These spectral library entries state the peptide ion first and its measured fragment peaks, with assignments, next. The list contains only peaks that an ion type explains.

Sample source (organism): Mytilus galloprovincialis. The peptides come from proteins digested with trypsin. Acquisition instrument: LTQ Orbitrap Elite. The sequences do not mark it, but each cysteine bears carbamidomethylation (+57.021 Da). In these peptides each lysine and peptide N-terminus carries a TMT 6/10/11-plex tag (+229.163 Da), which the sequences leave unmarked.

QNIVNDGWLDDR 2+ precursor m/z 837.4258
- 761.358	100 <y6>
- 290.147	68 <y2>
- 230.171	58 <tag ion>
- 175.119	53 <y1>
- 585.356	35 <b3>
- 1089.498	30 <y9>
- 970.517	29 <b7>
- 472.274	28 <b2>
- 159.093	25 <imm. W>
- 557.362	25 <a3>
- 913.492	23 <b6>
- 684.431	16 <b4>
- 358.231	14 <b1>
- 273.120	12 <y2-NH3>
- 444.280	10 <a2>
Match confidence: very high

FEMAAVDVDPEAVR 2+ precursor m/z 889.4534
- 571.319	100 <y5>
- 1207.586	23 <b9>
- 779.394	21 <b5>
- 230.170	20 <tag ion>
- 993.491	18 <b7>
- 506.282	18 <b2>
- 708.358	16 <b4>
- 637.322	13 <b3>
- 175.119	12 <y1>
- 298.139	10 <internal PEA>
- 785.413	7 <y7>
- 345.225	7 <y3>
- 878.460	6 <b6>
- 227.102	6 <internal PE>
- 349.243	6 <a1>
- 377.238	6 <b1>
- 554.291	5 <y5-NH3>
- 1401.656	5 <y13>
- 478.287	4 <a2>
- 257.161	3 <y2-NH3>
- 397.208	3 <internal PEAV>
- 609.328	3 <a3>
- 143.118	2 <internal AV-CO>
- 1272.622	2 <y12>
- 850.466	2 <a6>
- 171.113	2 <internal AV>
- 1070.543	2 <y10>
- 199.108	2 <internal PE-CO>
- 158.092	2 <y1-NH3>
- 553.311	2 <y5-H2O>
- 1433.685	2 <b11>
Match confidence: very high